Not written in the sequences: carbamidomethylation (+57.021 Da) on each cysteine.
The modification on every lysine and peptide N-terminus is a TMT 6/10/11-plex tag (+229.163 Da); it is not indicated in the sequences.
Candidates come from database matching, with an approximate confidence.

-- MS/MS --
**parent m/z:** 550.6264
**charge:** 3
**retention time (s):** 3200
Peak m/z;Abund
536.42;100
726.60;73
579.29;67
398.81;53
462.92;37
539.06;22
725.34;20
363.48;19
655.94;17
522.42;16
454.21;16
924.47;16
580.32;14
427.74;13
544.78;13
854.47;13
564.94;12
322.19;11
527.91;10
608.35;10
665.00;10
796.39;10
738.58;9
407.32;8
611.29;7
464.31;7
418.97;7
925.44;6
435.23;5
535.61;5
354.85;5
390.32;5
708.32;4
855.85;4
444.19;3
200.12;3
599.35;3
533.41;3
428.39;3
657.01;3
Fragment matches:
  322.19 y2
  435.23 y3
  522.42 y4
  579.29 y5
  854.47 y7
  427.74 y7++
  464.31 b2
  611.29 b3
  725.34 b4
  796.39 b5
  398.81 b5++
  924.47 b6
  462.92 b6++
  536.42 b7++
  564.94 b8++
  608.35 b9++
  665.00 b10++
  738.58 b11++
  354.85 y6-H2O++
  599.35 b9-H2O++
  655.94 b10-H2O++
  363.48 y6++ or b4++
  544.78 prec-H2O+++
  580.32 y5 isotope
Proposed peptide: SFFNAQFGSLFR
Posterior probability: 99%
PTMs: only the fixed ones; Elemental formula: C76[13C]4H113N18[15N]O19; Calculated monoisotopic mass: 1648.8565 Da; Mass error: +0.5 ppm; Cleavages seen: 10 of 11; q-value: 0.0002; Source protein: 5'-nucleotidase domain-containing protein 3 (NT5DC3, Q86UY8); Protein positions: 470-481; Residues the ladder does not order: S1-F2

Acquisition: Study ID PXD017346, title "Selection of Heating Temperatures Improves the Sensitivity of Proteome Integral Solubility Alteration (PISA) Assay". Organism: Homo sapiens. Recorded for this sample: material: cell line lysate. Enzymatic digestion was performed using trypsin. Tandem mass spectra were obtained on Orbitrap Fusion by means of CID fragmentation. Fragments were measured at unit resolution, so match them within 0.5 m/z.